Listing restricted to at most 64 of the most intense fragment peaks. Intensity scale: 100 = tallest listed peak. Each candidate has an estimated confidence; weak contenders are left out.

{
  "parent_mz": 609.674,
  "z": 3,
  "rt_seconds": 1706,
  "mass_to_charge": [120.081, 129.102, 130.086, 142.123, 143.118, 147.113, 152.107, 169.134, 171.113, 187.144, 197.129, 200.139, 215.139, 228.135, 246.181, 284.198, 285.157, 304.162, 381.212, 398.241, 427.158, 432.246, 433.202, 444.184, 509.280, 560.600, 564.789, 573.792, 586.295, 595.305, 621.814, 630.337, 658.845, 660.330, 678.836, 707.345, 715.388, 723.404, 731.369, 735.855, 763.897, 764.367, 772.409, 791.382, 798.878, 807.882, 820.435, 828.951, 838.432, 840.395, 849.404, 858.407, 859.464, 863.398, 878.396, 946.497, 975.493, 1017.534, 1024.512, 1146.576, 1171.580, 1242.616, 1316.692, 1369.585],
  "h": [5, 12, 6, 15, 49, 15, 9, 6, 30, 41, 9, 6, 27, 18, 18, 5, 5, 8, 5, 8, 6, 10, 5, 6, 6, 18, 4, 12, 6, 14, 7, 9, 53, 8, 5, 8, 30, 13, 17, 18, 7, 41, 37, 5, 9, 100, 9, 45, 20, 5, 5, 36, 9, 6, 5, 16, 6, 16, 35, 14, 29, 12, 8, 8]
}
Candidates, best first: {"AVLNLGLEASKANIEER": "high"}
PTMs: none | Cleavages seen: 13 of 16 | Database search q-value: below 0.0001 | Measured neutral mass: 1826.000 Da
Assignments: 143.118 -> a2; 171.113 -> b2; 200.139 -> internal-KA; 228.135 -> internal-LN; 284.198 -> b3; 285.157 -> internal-NLG; 304.162 -> y2; 381.212 -> b4-NH3; 398.241 -> b4; 433.202 -> y3; 564.789 -> y10-H2O++; 573.792 -> y10++; 630.337 -> y11++; 658.845 -> y12++; 660.330 -> y5; 715.388 -> y13++; 731.369 -> y6; 763.897 -> y14-NH3++; 772.409 -> y14++; 820.435 -> y15-NH3++; 828.951 -> y15++; 859.464 -> y7; 946.497 -> y8; 1017.534 -> y9; 1146.576 -> y10; 1316.692 -> y12

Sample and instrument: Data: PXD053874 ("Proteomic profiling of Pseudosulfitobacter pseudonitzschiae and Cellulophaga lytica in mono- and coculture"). The study's record names Cellulophaga lytica and Pseudosulfitobacter pseudonitzschiae. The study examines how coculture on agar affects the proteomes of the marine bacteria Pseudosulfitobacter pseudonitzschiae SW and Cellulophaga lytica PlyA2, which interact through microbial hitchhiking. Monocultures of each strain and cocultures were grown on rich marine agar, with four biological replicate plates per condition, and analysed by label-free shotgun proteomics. Conditions of this sample: material: cells from agar colonies; medium: RMAR agar (1.2% agar). The peptides come from proteins digested with trypsin. Tandem mass spectra were obtained on Orbitrap Exploris 480 by means of HCD fragmentation.